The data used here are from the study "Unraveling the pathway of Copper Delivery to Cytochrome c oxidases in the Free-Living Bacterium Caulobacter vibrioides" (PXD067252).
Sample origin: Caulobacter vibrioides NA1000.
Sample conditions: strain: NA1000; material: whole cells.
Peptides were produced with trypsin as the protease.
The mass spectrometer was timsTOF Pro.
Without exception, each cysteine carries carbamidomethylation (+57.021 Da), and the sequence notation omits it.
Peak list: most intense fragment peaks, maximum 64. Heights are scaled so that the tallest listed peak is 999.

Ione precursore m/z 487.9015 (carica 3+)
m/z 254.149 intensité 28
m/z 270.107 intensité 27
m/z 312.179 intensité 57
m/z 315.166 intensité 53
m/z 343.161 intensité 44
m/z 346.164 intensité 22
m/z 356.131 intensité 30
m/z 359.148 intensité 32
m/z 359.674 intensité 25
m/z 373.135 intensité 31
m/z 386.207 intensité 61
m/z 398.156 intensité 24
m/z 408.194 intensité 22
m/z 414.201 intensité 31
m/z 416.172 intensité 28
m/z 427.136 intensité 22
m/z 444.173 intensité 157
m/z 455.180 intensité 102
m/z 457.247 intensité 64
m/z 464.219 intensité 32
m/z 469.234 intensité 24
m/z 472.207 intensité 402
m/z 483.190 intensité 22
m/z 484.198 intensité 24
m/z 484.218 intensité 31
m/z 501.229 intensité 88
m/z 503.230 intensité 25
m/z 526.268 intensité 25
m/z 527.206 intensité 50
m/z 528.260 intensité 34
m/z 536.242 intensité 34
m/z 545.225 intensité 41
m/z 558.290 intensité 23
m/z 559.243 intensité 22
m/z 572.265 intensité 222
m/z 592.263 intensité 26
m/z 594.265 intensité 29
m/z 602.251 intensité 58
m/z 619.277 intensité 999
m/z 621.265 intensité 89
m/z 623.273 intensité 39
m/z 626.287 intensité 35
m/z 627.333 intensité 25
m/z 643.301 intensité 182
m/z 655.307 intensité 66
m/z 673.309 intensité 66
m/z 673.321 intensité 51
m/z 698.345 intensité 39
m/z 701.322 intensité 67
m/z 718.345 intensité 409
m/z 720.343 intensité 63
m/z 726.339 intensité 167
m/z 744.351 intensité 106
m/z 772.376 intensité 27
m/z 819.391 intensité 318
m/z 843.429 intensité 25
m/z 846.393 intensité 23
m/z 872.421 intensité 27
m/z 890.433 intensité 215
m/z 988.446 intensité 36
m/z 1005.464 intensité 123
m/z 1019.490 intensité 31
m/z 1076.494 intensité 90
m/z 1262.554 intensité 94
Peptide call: AKGEADATVFCHR, 99%
PTMs: only the fixed ones
Formula: C61H96N20O20S
Precursor mass error: -0.3 ppm
Matched intensity: 75%
Bond coverage: 10 of 12
Source protein: N-acetylmuramate/N-acetylglucosamine kinase (amgK, Q9A2M2)
Neutral mass: 1460.683 Da
Residues whose order the peaks leave open: G3-E4, H12-R13
Peak annotations:
- y2, 312.179
- y3, 472.207
- y4, 619.277
- y5, 718.345
- y5++, 359.674
- y6, 819.391
- y7, 890.433
- y8, 1005.464
- y8++, 503.230
- y9, 1076.494
- y11, 1262.554
- y12+++, 464.219
- b4, 386.207
- b5, 457.247
- b6, 572.265
- b7, 643.301
- b8, 744.351
- b9, 843.429
- y3-NH3, 455.180
- y4-NH3, 602.251
- y5-NH3, 701.322
- y7-H2O, 872.421
- y8-NH3, 988.446
- y10-H2O++, 594.265
- y11-NH3++, 623.273
- b7-NH3, 626.287
- b8-H2O, 726.339
- int. KGE, 315.166
- int. GEAD, 373.135